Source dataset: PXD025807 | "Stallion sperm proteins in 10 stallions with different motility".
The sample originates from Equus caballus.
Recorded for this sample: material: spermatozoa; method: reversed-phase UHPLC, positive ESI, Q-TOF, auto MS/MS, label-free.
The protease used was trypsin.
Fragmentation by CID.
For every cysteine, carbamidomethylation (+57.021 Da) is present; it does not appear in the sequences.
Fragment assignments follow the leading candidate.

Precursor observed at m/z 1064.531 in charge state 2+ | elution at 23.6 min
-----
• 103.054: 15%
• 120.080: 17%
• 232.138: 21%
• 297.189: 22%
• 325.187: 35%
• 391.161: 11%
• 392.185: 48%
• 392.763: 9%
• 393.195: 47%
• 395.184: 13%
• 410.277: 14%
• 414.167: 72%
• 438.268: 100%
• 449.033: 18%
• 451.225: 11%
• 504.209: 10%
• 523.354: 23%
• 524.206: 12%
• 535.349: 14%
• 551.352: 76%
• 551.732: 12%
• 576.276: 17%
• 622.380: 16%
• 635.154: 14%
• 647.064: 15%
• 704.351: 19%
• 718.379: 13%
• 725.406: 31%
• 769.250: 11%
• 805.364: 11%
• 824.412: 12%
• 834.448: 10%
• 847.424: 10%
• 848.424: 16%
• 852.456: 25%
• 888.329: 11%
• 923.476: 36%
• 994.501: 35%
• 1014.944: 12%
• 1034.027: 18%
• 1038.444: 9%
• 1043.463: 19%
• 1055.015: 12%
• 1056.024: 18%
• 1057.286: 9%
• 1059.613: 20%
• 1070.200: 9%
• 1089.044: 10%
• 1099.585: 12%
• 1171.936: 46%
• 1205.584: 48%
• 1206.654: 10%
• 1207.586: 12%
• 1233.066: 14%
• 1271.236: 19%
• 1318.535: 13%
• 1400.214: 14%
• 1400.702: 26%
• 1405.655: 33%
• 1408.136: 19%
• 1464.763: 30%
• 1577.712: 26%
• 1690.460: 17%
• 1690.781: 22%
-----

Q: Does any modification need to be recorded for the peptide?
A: No modification to report.

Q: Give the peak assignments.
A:
- 232.14: y2 +GR
- 718.38: y7
- 847.42: y8 +E
- 994.50: y9 +F
- 1205.58: y11 +PN
- 1405.66: y13 +EA
- 1577.71: y15 +GD
- 1690.78: y16 +L
- 325.19: b4
- 438.27: b5 +L
- 551.35: b6 +L
- 852.46: b9 +GDE
- 923.48: b10 +A
- 834.45: b9-H2O
- 297.19: a4
- 410.28: a5
- 523.35: a6
- 1056.02: precursor-NH3^2
- 391.16: int. NFE
- 120.08: imm. F

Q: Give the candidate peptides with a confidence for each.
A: PGGLLLGDEAPNFEANTTVGR
Assignment confidence: 99%

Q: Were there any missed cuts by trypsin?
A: No missed sites.

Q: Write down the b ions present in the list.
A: b4, b5, b6, b9 and b10.

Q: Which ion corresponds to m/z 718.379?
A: Ion: y7. m/z: 718.379. Corresponds to the last 7 residues (ANTTVGR), charge 1+.

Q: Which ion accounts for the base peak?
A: The peak at m/z 438.268 belongs to b5, i.e. the first 5 residues (PGGLL), charge 1+.